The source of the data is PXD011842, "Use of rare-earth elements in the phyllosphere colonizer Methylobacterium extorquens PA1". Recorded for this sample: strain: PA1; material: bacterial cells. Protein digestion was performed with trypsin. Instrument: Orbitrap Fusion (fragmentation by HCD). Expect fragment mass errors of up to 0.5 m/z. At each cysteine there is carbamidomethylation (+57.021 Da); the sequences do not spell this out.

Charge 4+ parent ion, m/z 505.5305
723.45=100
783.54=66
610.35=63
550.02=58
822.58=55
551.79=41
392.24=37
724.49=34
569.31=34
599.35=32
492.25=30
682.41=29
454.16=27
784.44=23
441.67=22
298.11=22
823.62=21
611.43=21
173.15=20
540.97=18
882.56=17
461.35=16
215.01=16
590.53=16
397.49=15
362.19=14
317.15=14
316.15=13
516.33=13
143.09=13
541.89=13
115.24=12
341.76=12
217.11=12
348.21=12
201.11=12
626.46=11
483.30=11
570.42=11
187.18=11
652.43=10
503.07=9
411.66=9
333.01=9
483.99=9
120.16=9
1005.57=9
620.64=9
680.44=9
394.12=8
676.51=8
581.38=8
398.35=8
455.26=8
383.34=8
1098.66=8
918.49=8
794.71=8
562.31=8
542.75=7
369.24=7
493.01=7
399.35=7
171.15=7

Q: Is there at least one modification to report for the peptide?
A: No, none to report.

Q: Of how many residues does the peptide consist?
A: The peptide has 19 residues.

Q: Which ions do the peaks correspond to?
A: 143.09 b2 | 317.15 y3 | 341.76 y6++ | 362.19 b7++ | 392.24 y7++ | 454.16 y4 | 455.26 y4 iso1 | 461.35 b9++ | 483.30 y9-H2O++ | 492.25 y9++ | 550.02 y10++ | 569.31 y5 | 570.42 y5 iso1 | 590.53 y11-H2O++ | 599.35 y11++ | 610.35 b6 | 611.43 b6 iso1 | 682.41 y6 | 723.45 b7 | 724.49 b7 iso1 | 783.54 y7 or b15++ | 822.58 b8 | 823.62 b8 iso1 | 882.56 y8 | 1098.66 y10

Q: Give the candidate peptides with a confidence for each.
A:
#1 AAVRPDLVVDTVTLDHAAR [99%]

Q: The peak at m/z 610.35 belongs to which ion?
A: Peak at m/z 610.35, assigned b6: the first 6 residues (AAVRPD), charge 1+.